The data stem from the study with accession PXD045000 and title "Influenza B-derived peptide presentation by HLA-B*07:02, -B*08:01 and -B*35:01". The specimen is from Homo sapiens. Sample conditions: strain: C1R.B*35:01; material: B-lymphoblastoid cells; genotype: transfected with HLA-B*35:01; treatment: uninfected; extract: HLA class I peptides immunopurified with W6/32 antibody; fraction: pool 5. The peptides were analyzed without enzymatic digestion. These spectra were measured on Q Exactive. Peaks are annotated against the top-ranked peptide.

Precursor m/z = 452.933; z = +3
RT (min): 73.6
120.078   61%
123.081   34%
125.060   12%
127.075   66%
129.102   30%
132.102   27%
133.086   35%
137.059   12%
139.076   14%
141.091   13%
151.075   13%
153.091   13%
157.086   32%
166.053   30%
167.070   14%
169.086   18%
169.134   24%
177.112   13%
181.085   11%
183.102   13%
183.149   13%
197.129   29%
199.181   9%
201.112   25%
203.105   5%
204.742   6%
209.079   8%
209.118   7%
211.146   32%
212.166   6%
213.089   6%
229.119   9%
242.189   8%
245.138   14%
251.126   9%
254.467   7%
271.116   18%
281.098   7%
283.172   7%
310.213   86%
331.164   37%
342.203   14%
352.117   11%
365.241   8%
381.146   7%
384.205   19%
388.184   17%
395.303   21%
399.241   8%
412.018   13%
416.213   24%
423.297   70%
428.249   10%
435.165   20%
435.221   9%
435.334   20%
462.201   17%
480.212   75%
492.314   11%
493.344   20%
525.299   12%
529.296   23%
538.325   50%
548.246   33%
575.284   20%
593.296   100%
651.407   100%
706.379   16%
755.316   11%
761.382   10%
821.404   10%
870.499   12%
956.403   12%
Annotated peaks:
ion	m/z
y1	166.05
a2	183.15
b2	211.15
b3	310.21
int. ILD	342.20
y3	352.12
a4	395.30
y4-CH4SO	416.21
b4	423.30
int. IKGE	428.25
y4-H2O	462.20
y4	480.21
y5-CH4SO	529.30
int. PVILD	538.33
y5-H2O	575.28
y5	593.30
b6	651.41
y6	706.38
y7	821.40
y8-CH4SO	870.50
Top candidate: LPVILDIIKGEM[Oxidation] - 99%
Modifications: oxidation on M12
Formula: C62H109N13O18S
Theoretical neutral mass: 1355.7734 Da
Matched intensity: 45%
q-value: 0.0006
Taxon: Homo sapiens
Precursor neutral mass: 1355.777 Da
Order not fixed by the main ion series: L1-P2, G10-E11